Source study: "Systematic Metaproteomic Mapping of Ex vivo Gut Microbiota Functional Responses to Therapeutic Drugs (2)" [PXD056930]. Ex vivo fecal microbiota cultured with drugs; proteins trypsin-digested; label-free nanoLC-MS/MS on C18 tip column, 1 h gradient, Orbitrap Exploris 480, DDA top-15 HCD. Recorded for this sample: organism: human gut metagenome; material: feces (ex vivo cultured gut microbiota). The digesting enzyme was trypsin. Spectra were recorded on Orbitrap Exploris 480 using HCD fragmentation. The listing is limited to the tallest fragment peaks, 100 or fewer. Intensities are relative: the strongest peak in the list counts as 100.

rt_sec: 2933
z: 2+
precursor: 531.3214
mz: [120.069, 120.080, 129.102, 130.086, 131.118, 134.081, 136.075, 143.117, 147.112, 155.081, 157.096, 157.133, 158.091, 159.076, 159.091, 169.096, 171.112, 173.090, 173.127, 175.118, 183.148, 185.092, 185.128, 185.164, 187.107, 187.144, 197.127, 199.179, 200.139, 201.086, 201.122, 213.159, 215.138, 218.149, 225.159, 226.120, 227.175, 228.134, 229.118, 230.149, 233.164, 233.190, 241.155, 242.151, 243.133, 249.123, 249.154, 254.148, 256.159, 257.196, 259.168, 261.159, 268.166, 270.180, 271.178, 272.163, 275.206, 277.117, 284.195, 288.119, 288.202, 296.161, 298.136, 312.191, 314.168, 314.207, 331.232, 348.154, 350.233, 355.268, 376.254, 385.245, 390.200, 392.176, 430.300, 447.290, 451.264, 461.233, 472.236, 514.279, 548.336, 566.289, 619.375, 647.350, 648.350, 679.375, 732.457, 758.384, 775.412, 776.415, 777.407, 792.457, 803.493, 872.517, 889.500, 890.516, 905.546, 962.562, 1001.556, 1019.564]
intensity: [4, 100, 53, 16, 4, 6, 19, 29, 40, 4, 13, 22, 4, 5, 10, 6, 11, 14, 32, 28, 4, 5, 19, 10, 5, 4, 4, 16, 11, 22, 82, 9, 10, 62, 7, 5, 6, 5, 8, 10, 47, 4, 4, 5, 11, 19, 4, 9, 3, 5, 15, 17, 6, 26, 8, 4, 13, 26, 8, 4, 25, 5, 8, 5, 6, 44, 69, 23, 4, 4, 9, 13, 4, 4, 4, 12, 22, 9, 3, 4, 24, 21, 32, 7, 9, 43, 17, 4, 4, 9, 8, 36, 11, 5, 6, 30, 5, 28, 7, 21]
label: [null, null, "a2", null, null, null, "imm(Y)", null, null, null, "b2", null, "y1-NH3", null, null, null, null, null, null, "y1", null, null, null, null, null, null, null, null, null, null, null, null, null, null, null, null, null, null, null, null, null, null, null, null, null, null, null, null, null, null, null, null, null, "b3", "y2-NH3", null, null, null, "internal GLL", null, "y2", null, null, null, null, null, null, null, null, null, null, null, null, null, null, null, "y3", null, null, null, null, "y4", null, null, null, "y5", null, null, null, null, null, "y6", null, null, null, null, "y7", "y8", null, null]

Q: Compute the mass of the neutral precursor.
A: 1060.628 Da. Working: subtract the proton mass 1.00728 from the m/z, then multiply by 2.

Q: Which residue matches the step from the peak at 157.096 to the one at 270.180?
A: The difference is 113.084, which corresponds to leucine or isoleucine (L/I), residue mass 113.084.

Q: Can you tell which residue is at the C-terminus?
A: Arginine, written R.

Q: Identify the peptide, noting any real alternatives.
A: VGLLIDYLR
Est. probability: 99%

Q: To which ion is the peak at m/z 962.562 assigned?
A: m/z 962.562 is labelled y8, which refers to the last 8 residues (GLLIDYLR), charge 1+.

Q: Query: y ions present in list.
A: y1, y2, y3, y4, y5, y6, y7 and y8.

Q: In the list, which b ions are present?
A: b2 and b3.

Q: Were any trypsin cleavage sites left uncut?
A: No, none.